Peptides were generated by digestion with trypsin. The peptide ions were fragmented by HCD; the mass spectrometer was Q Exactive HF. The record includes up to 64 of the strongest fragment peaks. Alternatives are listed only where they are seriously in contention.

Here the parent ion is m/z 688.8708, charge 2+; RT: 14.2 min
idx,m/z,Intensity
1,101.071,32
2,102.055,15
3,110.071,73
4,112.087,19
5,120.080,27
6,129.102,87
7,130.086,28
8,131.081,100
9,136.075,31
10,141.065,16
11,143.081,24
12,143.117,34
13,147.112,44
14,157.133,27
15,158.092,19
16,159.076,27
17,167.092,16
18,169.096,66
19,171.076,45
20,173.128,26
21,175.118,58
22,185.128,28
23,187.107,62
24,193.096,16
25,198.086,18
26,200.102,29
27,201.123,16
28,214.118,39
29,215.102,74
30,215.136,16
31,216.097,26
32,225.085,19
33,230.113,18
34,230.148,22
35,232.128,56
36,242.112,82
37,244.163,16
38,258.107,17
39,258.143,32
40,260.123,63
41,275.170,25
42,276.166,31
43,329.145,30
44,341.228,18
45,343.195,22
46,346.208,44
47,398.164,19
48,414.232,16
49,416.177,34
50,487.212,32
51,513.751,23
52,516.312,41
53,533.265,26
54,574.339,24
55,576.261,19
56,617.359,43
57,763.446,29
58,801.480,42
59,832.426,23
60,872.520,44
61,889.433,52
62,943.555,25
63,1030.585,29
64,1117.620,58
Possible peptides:
- (cam)-TTSSAAIATGLAQK: 0.80
Precursor neutral mass: 1375.727 Da
Fragment matches: [(147.11, "y1"), (275.17, "y2"), (346.21, "y3"), (516.31, "y5"), (617.36, "y6"), (801.48, "y8"), (872.52, "y9"), (943.56, "y10"), (1030.59, "y11"), (1117.62, "y12"), (159.08, "b1"), (260.12, "b2"), (576.26, "b6"), (129.10, "y1-H2O"), (130.09, "y1-NH3"), (258.14, "y2-NH3"), (242.11, "b2-H2O"), (329.15, "b3-H2O"), (416.18, "b4-H2O"), (487.21, "b5-H2O"), (131.08, "a1"), (232.13, "a2"), (143.08, "internal-AA"), (157.13, "internal-AI-CO"), (185.13, "internal-AI"), (200.10, "internal-AQ"), (230.11, "internal-SAA"), (343.20, "internal-SAAI"), (101.07, "Imm-Q")]